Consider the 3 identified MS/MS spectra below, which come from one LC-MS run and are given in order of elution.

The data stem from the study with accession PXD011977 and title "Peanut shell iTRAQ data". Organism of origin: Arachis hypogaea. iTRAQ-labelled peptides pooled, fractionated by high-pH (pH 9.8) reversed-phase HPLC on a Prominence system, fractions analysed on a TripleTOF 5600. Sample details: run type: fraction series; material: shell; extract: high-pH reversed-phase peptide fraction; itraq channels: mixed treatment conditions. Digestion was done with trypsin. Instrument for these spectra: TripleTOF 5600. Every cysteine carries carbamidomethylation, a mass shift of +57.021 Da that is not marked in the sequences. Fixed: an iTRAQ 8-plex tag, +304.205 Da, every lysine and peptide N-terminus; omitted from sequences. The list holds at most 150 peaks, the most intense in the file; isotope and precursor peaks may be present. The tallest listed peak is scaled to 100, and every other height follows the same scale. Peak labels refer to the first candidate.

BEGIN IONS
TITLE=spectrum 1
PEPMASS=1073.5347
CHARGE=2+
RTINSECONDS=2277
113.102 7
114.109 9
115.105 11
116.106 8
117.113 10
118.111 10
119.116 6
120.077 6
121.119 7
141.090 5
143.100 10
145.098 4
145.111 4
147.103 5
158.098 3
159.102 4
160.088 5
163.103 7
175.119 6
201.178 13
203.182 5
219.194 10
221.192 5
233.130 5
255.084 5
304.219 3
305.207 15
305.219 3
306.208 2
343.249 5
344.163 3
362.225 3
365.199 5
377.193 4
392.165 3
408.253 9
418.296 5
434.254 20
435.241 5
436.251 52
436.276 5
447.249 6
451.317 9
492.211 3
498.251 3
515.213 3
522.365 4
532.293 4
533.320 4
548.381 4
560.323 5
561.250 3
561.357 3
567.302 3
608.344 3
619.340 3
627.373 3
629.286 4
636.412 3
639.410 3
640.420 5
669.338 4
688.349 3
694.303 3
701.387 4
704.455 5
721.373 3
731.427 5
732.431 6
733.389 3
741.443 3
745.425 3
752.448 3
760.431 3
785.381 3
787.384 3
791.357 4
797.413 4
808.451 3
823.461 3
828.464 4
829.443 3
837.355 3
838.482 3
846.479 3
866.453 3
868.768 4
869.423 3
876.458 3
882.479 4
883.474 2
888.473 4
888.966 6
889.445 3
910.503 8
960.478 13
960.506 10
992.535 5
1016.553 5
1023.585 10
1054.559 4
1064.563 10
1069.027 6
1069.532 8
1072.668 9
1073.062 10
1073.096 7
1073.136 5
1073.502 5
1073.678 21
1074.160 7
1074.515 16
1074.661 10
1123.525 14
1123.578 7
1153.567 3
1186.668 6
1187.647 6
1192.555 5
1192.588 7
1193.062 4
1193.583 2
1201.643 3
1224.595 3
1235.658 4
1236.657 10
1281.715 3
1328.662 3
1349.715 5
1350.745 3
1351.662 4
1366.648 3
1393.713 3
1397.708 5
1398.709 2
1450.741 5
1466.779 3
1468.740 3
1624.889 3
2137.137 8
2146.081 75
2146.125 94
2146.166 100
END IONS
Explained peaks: 175.12 (y1 +R), 560.32 (y6), 960.48 (y10), 1123.53 (y11 +Y), 1349.72 (y13 +LL), 1450.74 (y14 +T), 436.25 (b1 +M), 797.41 (b4 +PYT), 910.50 (b5 +L), 1023.59 (b6 +L), 1186.67 (b7 +Y), 408.25 (a1), 1064.56 (precursor-H2O++), 2146.13 (precursor), 113.10 (tag reporter), 114.11 (tag reporter), 115.11 (tag reporter), 116.11 (tag reporter), 117.11 (tag reporter), 118.11 (tag reporter), 119.12 (tag reporter), 121.12 (tag reporter)
Best hit: MPYTLLYPSSEGGLTGR (99%)
Explained intensity: 29%
Backbone bonds with an ion: 8 of 16
Residues whose order the peaks leave open: P2-Y3, P8-E11, G12-G16

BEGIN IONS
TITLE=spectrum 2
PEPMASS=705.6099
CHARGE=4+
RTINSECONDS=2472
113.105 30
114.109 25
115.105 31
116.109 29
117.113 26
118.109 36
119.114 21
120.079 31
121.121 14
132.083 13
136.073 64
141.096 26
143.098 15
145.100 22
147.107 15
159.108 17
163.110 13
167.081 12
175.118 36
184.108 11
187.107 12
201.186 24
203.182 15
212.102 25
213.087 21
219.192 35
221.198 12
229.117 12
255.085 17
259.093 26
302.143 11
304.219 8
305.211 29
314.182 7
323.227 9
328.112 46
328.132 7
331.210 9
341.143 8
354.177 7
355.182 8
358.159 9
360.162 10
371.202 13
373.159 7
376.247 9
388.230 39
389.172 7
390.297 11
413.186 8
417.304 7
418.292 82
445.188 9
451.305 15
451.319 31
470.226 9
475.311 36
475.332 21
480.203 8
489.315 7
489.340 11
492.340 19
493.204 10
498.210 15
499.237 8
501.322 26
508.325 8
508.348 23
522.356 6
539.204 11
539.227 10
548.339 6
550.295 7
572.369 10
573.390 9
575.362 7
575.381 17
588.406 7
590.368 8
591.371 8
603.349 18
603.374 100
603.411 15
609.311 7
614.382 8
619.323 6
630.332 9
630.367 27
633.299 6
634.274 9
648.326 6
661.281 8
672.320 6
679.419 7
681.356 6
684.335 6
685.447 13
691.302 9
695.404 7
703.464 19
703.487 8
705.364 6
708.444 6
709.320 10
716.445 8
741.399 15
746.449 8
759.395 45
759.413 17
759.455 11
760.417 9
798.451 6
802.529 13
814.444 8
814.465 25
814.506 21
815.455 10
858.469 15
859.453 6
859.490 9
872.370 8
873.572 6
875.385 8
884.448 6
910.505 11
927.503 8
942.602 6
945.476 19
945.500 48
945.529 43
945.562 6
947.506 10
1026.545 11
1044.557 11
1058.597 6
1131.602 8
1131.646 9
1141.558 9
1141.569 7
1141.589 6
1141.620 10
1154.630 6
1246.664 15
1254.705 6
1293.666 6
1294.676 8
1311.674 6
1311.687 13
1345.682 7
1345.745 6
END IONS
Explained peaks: 175.12 (y1 +R), 331.21 (y3 +GV), 388.23 (y4 +G), 501.32 (y5 +I), 630.37 (y6 +E), 759.40 (y7 +E), 858.47 (y8 +V), 945.50 (y9 +S), 1044.56 (y10 +V), 1131.60 (y11 +S), 1345.68 (y13 +VD), 418.29 (b1 +L), 475.31 (b2 +G), 603.37 (b3 +Q), 814.47 (b5 +PN), 1026.55 (b7 +PD), 1141.56 (b8 +D), 1311.69 (b10 +LG), 314.18 (y3-NH3), 371.20 (y4-NH3), 741.40 (y7-H2O), 927.50 (y9-H2O), 1293.67 (b10-H2O), 1294.68 (b10-NH3), 390.30 (a1), 575.38 (a3), 328.11 (internal PDD), 358.16 (internal VEE), 445.19 (internal SVEE), 539.20 (internal PNPDD), 661.28 (internal PDDLGY), 136.07 (imm(Y)), 305.21 (whole tag), 113.11 (tag reporter), 114.11 (tag reporter), 115.11 (tag reporter), 116.11 (tag reporter), 117.11 (tag reporter), 118.11 (tag reporter), 119.11 (tag reporter), 121.12 (tag reporter)
Best hit: LGQPNPDDLGYVDSVSVEEIGGVR (99%)
Explained intensity: 45%
Backbone bonds with an ion: 18 of 23
Species: Arachis hypogaea
Residues whose order the peaks leave open: P4-N5, P6-D7, L9-G10, V12-D13, G22-V23

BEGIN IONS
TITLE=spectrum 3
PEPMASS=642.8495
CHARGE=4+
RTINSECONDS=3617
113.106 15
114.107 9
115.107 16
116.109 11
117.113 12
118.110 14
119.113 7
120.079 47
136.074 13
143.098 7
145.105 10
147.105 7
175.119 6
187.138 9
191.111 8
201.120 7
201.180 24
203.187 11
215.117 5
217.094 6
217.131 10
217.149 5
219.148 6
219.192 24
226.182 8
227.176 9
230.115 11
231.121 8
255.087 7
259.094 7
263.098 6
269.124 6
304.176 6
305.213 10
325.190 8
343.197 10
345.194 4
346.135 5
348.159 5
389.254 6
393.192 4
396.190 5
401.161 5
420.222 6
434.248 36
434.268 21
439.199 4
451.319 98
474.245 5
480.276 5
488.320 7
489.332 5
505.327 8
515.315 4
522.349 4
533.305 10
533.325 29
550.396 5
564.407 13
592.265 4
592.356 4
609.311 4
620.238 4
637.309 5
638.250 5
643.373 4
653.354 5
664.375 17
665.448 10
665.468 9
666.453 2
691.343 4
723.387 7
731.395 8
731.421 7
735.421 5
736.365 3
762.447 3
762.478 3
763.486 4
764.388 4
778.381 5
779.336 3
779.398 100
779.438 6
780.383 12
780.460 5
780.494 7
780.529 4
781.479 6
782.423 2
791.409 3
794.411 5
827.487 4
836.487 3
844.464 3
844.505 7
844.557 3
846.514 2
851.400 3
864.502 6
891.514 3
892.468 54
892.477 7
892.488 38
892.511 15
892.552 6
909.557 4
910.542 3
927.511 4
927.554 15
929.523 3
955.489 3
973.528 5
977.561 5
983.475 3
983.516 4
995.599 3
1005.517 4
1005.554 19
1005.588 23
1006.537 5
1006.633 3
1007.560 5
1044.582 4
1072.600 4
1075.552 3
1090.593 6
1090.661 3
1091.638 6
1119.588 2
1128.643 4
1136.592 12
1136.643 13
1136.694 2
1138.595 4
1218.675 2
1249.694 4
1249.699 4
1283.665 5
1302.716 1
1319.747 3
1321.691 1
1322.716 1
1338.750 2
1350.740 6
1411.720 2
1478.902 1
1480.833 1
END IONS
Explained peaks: 451.32 (y1 +K), 564.41 (y2 +I), 665.45 (y3 +T), 780.49 (y4 +D), 927.55 (y5 +F), 1090.59 (y6 +Y), 1218.68 (y7 +Q), 782.42 (y10++ +MIT), 434.25 (b1 +E), 533.33 (b2 +V), 664.38 (b3 +M), 779.40 (b4 +D), 892.48 (b5 +L), 1005.55 (b6 +I), 1136.59 (b7 +M), 1249.69 (b8 +I), 1350.74 (b9 +T), 762.48 (y4-H2O), 1072.60 (y6-H2O), 1302.72 (y8-NH3), 515.32 (b2-H2O), 505.33 (a2), 977.56 (a6), 325.19 (internal ITQ-H2O), 343.20 (internal ITQ), 439.20 (internal QYF), 136.07 (imm(Y)), 305.21 (whole tag), 113.11 (tag reporter), 114.11 (tag reporter), 115.11 (tag reporter), 116.11 (tag reporter), 117.11 (tag reporter), 118.11 (tag reporter), 119.11 (tag reporter), 666.45 (y3 isotope)
Best hit: EVMDLIMITQYFDTIK (99%)
Explained intensity: 41%
Backbone bonds with an ion: 15 of 15
Residues whose order the peaks leave open: none